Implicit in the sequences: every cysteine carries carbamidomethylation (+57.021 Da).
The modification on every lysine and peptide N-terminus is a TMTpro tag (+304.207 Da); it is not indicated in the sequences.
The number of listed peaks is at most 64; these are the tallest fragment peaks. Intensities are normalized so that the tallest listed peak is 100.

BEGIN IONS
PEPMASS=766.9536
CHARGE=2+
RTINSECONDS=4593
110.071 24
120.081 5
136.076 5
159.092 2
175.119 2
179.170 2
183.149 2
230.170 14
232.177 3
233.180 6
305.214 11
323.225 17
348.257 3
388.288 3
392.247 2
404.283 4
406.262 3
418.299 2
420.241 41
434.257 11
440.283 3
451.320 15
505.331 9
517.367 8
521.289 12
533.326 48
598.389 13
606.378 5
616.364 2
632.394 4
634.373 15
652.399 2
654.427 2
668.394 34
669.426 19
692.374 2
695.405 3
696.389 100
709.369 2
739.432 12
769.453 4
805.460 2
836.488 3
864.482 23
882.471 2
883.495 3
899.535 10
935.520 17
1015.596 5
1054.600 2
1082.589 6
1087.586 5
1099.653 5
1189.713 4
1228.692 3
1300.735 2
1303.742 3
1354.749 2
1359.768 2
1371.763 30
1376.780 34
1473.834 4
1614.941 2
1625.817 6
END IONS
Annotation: y1 (451.320) | y2 (598.389) | y3 (669.426) | y5 (899.535) | y7 (1099.653) | b1 (434.257) | b2 (521.289) | b3 (634.373) | b5 (864.482) | b6 (935.520) | b7 (1082.589) | y3-NH3 (652.399) | b3-H2O (616.364) | a1 (406.262) | a3 (606.378) | a5 (836.488) | a7 (1054.600) | immonium F (120.081) | intact tag (305.214)
Sequences that fit:
* ESIMVAFK (99%)
Theoretical neutral mass: 1531.8929 Da
Error: -0.2 ppm
Share of listed intensity explained: 27%
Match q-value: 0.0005
Protein match: Aquaporin-4 (Aqp4, P47863)
Taxon: Rattus norvegicus

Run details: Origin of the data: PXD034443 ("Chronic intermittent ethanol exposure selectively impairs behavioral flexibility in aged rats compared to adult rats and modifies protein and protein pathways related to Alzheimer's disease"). The sample comes from Rattus norvegicus. Experimental condition: material: hippocampus; time: young adult (8 weeks old at start); tmt mix: ethanol gavage and water gavage rats; fraction: 13. Protease: trypsin. Instrument for these spectra: Q Exactive HF.